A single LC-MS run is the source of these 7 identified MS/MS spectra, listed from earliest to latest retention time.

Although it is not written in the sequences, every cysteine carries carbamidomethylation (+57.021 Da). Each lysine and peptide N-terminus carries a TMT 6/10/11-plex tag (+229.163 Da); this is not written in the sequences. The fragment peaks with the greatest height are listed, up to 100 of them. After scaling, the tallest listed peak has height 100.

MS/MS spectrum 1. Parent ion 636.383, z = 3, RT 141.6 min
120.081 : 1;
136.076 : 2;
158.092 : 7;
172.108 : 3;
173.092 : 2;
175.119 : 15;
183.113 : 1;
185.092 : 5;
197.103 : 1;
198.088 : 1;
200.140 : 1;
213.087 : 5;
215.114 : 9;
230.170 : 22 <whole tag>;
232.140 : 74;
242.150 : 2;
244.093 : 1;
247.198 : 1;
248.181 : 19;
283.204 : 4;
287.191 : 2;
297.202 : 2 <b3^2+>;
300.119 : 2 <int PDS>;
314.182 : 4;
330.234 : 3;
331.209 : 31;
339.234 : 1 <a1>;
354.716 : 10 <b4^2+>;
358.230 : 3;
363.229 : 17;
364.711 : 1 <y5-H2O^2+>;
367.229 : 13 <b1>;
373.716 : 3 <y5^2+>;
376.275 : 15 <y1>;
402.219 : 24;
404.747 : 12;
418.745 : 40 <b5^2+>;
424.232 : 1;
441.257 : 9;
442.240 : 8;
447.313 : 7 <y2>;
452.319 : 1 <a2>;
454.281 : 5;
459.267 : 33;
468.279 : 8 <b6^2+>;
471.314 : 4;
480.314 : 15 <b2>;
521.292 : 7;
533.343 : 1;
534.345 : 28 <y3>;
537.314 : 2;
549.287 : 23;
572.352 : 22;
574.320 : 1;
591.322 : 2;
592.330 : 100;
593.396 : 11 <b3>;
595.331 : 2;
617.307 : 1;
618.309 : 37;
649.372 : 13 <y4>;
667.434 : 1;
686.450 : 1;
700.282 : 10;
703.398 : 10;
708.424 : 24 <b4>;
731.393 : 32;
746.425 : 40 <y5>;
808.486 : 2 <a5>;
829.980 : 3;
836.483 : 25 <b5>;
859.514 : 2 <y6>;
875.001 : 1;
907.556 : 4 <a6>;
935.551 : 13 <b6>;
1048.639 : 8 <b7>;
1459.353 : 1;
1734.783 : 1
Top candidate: HLIDQVLIPDSAK
Estimated confidence: high, 99%
Competing matches: -
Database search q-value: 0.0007
Measured neutral mass: 1906.127 Da

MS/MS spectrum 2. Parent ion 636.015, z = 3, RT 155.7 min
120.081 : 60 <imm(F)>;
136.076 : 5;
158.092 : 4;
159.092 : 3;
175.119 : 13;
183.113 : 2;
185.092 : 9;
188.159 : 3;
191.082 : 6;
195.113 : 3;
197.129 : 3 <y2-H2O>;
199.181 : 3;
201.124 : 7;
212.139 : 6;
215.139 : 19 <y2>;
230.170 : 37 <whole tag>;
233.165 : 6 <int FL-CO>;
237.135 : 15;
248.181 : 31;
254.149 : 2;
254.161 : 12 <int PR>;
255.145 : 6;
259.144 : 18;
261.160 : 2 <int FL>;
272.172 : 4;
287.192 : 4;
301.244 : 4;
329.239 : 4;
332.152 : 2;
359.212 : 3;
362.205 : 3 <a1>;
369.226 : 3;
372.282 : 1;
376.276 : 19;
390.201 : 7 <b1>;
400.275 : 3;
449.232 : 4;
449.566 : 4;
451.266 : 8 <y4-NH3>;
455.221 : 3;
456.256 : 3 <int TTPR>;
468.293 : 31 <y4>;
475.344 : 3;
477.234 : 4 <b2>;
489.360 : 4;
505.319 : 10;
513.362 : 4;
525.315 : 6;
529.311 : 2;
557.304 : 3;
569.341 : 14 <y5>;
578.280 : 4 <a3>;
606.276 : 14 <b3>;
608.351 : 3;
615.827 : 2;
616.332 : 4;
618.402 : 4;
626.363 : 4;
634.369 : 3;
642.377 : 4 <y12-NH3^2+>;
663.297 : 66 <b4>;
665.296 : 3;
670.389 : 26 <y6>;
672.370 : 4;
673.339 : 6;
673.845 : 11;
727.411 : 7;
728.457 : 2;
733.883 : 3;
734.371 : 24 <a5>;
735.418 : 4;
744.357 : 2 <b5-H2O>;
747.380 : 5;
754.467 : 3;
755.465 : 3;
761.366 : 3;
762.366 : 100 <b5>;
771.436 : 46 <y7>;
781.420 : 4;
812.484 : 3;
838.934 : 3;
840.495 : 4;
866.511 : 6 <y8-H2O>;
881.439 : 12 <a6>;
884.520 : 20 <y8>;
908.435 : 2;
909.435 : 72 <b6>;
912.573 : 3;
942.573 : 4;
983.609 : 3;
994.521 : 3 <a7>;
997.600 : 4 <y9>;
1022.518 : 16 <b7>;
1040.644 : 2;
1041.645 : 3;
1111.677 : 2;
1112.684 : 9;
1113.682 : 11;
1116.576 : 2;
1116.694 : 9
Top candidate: CSEGVFLLTTTPRPV
Estimated confidence: high, 99%
Competing matches: -
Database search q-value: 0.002
Measured neutral mass: 1905.023 Da

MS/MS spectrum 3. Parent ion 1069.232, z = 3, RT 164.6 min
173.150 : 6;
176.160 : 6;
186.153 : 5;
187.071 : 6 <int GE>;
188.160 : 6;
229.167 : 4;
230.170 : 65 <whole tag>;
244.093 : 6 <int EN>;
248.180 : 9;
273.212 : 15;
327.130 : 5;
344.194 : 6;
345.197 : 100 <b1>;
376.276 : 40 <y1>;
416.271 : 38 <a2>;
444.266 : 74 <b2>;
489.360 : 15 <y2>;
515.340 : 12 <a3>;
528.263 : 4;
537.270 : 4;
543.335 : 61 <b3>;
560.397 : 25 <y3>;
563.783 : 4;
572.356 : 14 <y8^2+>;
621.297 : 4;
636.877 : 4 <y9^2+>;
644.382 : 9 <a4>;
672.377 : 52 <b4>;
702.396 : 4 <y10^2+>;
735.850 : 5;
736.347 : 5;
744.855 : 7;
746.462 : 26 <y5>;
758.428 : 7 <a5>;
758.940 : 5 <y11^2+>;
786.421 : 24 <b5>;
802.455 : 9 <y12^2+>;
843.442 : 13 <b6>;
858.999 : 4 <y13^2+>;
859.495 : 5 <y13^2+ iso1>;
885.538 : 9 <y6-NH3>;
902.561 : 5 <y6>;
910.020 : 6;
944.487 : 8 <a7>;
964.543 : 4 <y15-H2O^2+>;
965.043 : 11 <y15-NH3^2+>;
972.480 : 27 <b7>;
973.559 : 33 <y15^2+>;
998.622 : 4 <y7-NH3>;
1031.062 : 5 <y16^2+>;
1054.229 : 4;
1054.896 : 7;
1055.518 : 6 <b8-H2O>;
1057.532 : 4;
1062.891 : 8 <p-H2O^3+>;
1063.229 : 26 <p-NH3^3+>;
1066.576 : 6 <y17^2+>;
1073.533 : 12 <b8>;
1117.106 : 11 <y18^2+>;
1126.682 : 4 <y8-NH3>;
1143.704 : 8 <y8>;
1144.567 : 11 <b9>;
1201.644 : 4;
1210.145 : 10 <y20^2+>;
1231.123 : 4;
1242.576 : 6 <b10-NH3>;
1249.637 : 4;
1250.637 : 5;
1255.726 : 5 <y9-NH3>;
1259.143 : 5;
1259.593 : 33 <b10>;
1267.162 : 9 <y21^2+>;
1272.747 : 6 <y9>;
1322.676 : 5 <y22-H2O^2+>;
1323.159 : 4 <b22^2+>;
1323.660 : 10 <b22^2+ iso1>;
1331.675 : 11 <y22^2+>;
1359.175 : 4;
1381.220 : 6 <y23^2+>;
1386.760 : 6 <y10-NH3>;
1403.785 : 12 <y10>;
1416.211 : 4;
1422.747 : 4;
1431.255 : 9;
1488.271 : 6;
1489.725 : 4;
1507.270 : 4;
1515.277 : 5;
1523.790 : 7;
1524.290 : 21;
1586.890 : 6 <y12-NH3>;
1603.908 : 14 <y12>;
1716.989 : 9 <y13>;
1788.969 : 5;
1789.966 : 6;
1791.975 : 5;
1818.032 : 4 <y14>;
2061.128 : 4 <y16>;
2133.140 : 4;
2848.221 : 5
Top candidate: DVVENGETADQTLSLMEQLRGEALK isolated at M+1
Estimated confidence: high, 99%
Competing matches: -
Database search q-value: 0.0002
Measured neutral mass: 3204.674 Da (M+1 peak)

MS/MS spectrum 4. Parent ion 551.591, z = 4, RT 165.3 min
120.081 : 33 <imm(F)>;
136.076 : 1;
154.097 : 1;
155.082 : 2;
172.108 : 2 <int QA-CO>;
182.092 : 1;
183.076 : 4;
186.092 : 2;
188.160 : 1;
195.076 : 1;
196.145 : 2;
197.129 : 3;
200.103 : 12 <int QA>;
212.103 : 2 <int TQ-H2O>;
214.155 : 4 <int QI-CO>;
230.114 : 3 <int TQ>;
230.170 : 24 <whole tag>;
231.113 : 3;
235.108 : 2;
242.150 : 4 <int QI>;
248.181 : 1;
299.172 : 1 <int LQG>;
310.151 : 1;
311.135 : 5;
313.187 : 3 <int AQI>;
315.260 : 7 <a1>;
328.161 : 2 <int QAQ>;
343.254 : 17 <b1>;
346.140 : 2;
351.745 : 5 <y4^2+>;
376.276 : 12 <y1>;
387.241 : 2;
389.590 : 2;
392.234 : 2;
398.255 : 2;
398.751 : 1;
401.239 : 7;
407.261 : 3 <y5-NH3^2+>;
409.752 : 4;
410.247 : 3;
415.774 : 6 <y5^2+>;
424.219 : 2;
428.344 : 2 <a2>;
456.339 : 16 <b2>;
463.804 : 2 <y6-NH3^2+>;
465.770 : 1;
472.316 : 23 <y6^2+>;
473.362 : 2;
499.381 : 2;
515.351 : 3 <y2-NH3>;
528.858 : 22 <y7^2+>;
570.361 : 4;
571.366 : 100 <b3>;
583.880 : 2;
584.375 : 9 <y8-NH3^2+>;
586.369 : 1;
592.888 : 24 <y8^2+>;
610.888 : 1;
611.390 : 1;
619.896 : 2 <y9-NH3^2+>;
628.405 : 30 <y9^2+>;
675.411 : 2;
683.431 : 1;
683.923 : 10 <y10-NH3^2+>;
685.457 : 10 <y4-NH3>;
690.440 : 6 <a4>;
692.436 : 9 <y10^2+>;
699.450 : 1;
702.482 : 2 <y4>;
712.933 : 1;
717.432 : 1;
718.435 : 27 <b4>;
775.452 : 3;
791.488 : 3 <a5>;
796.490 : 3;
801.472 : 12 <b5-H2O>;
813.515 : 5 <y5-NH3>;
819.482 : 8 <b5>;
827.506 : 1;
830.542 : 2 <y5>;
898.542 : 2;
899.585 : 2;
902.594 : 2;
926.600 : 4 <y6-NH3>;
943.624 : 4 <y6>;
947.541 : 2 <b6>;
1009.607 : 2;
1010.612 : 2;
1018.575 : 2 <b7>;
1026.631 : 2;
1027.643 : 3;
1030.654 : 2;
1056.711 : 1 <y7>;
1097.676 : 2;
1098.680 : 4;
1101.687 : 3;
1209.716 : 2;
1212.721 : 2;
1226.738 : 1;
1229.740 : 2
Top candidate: LLDFTQAQILQGLRK isolated at M+1
Estimated confidence: high, 99%
Competing matches: -
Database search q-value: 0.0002
Measured neutral mass: 2202.335 Da (M+1 peak)

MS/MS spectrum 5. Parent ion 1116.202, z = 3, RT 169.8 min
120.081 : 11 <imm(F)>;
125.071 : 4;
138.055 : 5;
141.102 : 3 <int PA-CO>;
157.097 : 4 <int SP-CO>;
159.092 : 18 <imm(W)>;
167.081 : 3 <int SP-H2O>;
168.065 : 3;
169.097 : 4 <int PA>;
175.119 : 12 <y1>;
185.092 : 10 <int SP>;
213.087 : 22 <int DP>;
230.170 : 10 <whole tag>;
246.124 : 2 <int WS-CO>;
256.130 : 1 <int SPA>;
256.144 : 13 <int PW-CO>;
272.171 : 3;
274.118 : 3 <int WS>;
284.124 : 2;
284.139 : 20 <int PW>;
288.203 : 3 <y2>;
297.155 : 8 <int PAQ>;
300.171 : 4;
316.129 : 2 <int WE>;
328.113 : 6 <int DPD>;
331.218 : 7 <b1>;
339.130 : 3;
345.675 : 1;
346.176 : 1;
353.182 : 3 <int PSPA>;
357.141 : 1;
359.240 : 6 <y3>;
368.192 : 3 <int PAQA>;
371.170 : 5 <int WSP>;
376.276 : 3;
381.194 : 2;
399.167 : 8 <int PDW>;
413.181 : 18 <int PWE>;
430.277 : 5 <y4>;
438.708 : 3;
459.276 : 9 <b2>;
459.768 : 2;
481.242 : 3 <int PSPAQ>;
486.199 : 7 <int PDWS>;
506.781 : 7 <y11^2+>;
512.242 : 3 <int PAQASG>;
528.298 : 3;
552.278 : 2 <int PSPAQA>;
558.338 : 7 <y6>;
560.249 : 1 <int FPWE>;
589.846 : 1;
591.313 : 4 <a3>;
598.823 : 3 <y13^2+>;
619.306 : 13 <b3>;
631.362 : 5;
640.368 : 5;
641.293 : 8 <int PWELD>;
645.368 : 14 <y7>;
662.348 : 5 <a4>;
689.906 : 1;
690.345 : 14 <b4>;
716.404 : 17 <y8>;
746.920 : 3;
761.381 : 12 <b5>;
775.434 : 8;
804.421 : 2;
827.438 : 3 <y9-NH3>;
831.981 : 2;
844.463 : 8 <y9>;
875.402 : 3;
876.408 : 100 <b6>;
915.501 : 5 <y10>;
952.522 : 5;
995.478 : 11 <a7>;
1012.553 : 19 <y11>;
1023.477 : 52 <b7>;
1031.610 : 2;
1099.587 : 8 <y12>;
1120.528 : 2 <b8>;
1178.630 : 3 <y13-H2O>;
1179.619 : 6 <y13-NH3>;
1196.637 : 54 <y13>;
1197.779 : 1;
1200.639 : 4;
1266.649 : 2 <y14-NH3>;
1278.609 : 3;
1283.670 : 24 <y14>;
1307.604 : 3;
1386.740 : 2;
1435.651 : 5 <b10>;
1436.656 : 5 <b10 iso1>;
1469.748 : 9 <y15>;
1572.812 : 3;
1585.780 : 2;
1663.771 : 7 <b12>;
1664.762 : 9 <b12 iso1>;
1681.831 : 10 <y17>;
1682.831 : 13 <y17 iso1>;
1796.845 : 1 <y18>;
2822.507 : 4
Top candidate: TQCAADFPWELDPDWSPSPAQASGAAALR isolated at M+2
Estimated confidence: high, 99%
Competing matches: -
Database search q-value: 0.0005
Measured neutral mass: 3345.584 Da (M+2 peak)

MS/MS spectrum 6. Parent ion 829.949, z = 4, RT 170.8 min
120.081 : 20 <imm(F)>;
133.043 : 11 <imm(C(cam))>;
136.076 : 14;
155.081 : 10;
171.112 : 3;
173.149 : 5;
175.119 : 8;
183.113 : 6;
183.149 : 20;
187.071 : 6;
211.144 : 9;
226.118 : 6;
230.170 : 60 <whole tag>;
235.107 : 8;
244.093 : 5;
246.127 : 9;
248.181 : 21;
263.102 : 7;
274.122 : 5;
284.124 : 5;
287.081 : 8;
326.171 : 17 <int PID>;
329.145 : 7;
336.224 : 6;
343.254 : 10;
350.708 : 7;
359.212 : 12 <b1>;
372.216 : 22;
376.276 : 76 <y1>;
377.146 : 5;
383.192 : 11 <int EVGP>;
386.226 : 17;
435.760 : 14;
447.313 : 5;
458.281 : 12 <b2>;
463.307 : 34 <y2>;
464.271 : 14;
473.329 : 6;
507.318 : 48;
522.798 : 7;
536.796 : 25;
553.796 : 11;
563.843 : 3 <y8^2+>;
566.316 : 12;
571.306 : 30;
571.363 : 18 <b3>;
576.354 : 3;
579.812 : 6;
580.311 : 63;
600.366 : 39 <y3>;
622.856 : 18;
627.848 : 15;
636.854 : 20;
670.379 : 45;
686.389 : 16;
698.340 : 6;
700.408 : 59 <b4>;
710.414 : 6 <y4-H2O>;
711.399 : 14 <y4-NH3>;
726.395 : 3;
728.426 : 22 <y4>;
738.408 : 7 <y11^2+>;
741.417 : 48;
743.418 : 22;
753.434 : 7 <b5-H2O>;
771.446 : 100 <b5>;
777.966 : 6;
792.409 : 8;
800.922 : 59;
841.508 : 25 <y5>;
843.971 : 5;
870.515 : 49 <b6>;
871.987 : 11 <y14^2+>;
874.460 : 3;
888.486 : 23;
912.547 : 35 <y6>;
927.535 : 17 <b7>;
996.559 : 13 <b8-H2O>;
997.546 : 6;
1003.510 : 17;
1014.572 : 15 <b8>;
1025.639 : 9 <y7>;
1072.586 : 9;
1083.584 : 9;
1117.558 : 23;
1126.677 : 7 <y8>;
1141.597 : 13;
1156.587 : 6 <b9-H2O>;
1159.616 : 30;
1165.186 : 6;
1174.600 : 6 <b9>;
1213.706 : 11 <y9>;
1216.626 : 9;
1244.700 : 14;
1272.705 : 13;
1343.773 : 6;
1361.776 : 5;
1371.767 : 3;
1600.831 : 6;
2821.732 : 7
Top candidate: EVLEAVGSCLGEVGPIDFSTIAIQHSK isolated at M+2
Estimated confidence: high, 99%
Competing matches: -
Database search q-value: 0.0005
Measured neutral mass: 3315.767 Da (M+2 peak)

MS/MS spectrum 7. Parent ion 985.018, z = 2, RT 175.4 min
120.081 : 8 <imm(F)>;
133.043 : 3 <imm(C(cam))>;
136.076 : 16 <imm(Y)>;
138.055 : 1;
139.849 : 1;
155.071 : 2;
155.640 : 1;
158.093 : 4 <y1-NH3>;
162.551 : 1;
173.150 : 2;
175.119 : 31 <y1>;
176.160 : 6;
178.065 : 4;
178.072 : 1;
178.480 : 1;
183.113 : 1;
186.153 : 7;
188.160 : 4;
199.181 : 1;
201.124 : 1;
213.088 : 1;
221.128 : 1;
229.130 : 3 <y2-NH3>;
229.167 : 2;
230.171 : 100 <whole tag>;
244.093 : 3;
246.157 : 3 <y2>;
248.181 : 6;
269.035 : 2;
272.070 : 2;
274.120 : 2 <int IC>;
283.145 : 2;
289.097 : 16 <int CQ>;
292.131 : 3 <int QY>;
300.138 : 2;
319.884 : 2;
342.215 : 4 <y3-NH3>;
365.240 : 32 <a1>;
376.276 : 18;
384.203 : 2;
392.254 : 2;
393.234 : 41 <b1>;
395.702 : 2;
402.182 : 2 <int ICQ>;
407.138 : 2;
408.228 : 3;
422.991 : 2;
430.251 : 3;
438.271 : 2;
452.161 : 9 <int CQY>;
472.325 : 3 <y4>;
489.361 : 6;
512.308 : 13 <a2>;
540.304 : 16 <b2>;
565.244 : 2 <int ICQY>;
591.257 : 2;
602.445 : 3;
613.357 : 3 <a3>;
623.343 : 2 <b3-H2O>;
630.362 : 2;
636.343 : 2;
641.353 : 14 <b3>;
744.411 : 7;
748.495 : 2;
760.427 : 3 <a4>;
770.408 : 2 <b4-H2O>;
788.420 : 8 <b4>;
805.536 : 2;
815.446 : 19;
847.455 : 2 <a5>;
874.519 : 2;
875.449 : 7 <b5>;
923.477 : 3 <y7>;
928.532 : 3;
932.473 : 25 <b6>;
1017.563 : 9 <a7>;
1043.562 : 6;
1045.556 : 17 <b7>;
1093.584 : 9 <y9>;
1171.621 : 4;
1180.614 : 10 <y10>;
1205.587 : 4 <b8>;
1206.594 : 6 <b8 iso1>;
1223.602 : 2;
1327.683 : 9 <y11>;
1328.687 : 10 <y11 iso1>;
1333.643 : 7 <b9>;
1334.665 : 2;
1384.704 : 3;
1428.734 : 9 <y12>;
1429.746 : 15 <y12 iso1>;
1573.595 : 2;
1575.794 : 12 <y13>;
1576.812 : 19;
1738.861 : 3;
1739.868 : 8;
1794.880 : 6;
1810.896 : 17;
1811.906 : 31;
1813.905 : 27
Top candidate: YFTFSGICQYLLAR isolated at M+1
Estimated confidence: high, 99%
Competing matches: -
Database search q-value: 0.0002
Measured neutral mass: 1968.021 Da (M+1 peak)

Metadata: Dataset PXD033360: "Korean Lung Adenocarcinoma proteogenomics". Taxon: Homo sapiens. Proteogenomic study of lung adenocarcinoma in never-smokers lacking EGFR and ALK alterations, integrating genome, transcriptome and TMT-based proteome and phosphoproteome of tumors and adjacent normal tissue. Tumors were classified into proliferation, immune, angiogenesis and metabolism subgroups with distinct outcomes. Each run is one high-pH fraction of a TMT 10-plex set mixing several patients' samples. Sample details: material: lung tissue; clinical group: never-smoker lung adenocarcinoma without EGFR or ALK alteration; extract: tryptic peptides, high-pH reversed-phase fraction, global proteome; fraction: 6. Digestion enzyme: trypsin. Recorded with HCD fragmentation (instrument: Q Exactive).